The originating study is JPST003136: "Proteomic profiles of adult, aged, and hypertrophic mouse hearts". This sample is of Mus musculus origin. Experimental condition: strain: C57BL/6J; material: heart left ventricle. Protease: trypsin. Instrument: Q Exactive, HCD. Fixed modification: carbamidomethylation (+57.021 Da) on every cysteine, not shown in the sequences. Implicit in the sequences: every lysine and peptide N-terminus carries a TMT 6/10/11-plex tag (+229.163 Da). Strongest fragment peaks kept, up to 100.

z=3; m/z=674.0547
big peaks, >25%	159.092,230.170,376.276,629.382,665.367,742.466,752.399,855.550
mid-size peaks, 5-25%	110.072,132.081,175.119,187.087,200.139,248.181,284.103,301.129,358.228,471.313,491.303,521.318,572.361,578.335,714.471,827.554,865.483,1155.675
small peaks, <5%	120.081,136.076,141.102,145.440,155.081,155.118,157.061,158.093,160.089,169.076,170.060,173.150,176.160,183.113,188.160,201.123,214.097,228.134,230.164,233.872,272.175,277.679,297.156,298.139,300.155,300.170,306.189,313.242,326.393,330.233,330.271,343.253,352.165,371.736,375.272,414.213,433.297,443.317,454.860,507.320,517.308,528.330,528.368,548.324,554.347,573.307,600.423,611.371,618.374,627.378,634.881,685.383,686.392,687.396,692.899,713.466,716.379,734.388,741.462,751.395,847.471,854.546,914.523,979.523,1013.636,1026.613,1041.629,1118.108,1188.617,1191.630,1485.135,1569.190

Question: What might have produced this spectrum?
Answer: QITGLLWNLSSSDK [almost certain]

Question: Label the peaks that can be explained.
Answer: 376.276 y1, 491.303 y2, 578.335 y3, 665.367 y4, 752.399 y5, 865.483 y6, 979.523 y7, 358.228 b1, 471.313 b2, 572.361 b3, 629.382 b4, 742.466 b5, 855.550 b6, 1041.629 b7, 1155.675 b8, 734.388 y5-H2O, 847.471 y6-H2O, 554.347 b3-H2O, 611.371 b4-H2O, 330.233 a1, 443.317 a2, 714.471 a5, 827.554 a6, 1013.636 a7, 183.113 internal LS-H2O, 200.139 internal NL-CO, 201.123 internal LS, 228.134 internal NL, 272.175 internal LW-CO, 300.170 internal LW, 301.129 internal WN, 414.213 internal LWN, 159.092 imm(W), 230.170 intact tag

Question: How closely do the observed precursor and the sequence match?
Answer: Expected m/z 674.0542; deviation +0.8 ppm.